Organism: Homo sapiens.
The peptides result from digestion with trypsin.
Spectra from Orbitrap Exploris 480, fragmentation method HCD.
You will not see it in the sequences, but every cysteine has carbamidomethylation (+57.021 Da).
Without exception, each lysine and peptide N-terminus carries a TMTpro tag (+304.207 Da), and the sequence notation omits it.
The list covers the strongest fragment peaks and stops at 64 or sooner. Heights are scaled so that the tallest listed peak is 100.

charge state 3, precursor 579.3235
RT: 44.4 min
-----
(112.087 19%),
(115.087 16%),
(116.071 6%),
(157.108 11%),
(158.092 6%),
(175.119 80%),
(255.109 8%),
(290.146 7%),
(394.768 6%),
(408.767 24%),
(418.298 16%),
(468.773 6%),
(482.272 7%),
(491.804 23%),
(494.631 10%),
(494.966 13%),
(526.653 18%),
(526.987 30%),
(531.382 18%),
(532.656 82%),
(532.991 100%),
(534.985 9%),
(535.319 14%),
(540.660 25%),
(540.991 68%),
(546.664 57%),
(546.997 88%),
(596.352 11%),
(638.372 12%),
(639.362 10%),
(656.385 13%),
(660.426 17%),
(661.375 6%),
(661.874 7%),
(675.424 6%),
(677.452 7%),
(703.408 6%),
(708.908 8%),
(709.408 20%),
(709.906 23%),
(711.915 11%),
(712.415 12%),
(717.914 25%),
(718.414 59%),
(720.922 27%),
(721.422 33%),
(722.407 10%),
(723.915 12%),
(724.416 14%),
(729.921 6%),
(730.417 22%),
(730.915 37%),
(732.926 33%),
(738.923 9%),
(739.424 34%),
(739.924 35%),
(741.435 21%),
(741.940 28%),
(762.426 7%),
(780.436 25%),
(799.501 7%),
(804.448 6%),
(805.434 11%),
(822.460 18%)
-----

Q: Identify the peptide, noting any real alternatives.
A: LLERPS[Phospho]PIRDR (confidence 0.99)

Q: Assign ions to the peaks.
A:
- prec-H3PO4³⁺+i, 546.997
- y1, 175.119
- prec-H3PO4³⁺, 546.664
- b4²⁺, 408.767
- b6-H3PO4²⁺, 491.804
- imm(R-NH3), 112.087
- y7-H3PO4, 822.460
- b2, 531.382
- b3, 660.426
- b1, 418.298
- b9²⁺+i, 724.416
- y5, 656.385
- b9²⁺, 723.915
- y5-H2O, 638.372
- y1-H2O, 157.108
- y5-NH3, 639.362
- internal PIRD, 482.272
- b4-NH3, 799.501
- y2, 290.146
- y1-NH3, 158.092